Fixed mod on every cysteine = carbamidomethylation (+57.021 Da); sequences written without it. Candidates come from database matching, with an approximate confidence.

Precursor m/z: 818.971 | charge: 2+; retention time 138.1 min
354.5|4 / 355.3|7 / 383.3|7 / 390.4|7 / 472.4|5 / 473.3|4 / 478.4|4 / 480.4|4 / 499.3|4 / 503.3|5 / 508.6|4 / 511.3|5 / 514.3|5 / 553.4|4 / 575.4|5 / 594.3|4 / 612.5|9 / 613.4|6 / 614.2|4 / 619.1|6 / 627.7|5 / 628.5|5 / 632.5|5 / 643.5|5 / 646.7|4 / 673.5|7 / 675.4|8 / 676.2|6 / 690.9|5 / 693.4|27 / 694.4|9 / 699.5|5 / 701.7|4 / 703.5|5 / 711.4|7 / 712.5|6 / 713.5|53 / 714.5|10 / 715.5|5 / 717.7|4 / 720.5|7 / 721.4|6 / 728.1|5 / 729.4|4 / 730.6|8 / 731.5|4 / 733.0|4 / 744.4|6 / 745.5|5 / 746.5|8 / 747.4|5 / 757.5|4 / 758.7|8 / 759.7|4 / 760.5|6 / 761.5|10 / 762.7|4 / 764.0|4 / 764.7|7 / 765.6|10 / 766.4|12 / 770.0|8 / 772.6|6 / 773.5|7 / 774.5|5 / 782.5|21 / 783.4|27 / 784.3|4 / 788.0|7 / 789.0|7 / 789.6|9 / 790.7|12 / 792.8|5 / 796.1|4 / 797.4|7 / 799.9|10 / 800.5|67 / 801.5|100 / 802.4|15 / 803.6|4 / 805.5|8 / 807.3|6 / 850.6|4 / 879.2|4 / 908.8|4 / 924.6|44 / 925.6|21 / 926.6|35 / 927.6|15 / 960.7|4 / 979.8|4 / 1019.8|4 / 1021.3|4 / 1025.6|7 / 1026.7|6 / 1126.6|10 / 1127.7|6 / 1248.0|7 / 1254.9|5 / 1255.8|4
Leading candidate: [Formyl]-QLLQTVNVPIIDGAK (probable, 90%)
Molecular formula: C73H125N19O23 | Theoretical neutral mass: 1635.9196 Da | Intensity explained: 29% | Protein: A-kinase anchor protein 12 (AKAP12, Q02952) | Residues: 1373-1387 | Organism: Homo sapiens | Order taken from the database: Q1-L3, N7-V8, P9-I10, I11-K15
Peak annotations: 355.3: a3 | 383.3: b3 | 503.3: y5 | 511.3: b4 | 594.3: b5-H2O | 612.5: b5 | 693.4: b6-H2O | 711.4: b6 | 713.5: y7 | 714.5: y7 13C | 924.6: b8 | 925.6: b8 13C | 926.6: y9 | 927.6: y9 13C | 1025.6: y10 | 1026.7: y10 13C | 1126.6: y11 | 1127.7: y11 13C

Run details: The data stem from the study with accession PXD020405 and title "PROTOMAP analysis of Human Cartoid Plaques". Taxon: Homo sapiens. Recorded for this sample: material: carotid atherosclerotic plaque tissue; clinical group: carotid atherosclerosis; method: SDS-PAGE in-gel tryptic digest, label-free LC-MS/MS; fraction: gel band 1. Peptides were generated by digestion with trypsin. Fragmentation was done with CID. The fragment scans are low resolution (about ±0.5 m/z).